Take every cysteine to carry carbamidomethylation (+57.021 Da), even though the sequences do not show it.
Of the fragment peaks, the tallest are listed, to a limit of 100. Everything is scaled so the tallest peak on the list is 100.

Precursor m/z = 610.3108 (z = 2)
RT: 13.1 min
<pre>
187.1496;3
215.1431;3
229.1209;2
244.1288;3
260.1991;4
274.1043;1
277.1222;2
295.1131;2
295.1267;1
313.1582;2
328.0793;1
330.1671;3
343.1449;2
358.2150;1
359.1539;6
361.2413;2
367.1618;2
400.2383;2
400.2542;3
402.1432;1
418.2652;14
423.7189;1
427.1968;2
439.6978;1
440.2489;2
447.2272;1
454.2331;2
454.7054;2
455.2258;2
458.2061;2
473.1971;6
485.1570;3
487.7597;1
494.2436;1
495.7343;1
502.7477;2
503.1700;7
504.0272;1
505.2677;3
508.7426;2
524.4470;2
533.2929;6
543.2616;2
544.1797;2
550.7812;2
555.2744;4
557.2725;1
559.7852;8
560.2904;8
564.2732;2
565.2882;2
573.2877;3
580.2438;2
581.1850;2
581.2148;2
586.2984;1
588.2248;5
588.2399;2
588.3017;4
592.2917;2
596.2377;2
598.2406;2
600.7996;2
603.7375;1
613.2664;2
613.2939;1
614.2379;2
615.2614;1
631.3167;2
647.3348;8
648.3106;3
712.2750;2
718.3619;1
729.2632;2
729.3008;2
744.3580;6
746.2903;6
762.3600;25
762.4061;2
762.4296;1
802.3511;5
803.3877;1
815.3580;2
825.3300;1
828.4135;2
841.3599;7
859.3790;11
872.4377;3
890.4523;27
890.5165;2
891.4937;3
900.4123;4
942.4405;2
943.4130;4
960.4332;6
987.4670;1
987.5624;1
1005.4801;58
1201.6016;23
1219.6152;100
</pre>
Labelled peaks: y2 +IK at 260.1991 | y3 +T at 361.2413 | y4 +G at 418.2652 | y5 +N[Deamidated] at 533.2929 | y6 +N at 647.3348 | y7 +D at 762.3600 | y8 +K at 890.4523 | y9 +D at 1005.4801 | y10^2 +L at 559.7852 | b2 +TL at 215.1431 | b3 +D at 330.1671 | b5 +KD at 573.2877 | b7 +NN[Deamidated] at 802.3511 | b8 +G at 859.3790 | b9 +T at 960.4332 | y4-H2O at 400.2542 | y7-H2O at 744.3580 | y8-H2O at 872.4377 | y9-H2O at 987.4670 | y9-H2O^2 at 494.2436 | y10-H2O^2 at 550.7812 | b4-H2O at 440.2489 | b5-H2O at 555.2744 | b8-H2O at 841.3599 | b9-NH3 at 943.4130 | precursor at 1219.6152 | internal DK at 244.1288 | internal N[Deamidated]GT at 274.1043 | internal DKD at 359.1539 | internal DKDN at 473.1971 | y10^2 iso1 at 560.2904
Ranking:
1. TLDKDNN[Deamidated]GTIK, toss-up, 60%
2. TLDKDNDGTIK, long shot, 30%
3. TLDKDDNGTIK, long shot, 10%
Measured neutral mass: 1218.607 Da

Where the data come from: Conditions of this sample: extract: PBS wash with protease inhibitors. The enzyme used for digestion was trypsin. Which instrument? timsTOF Pro.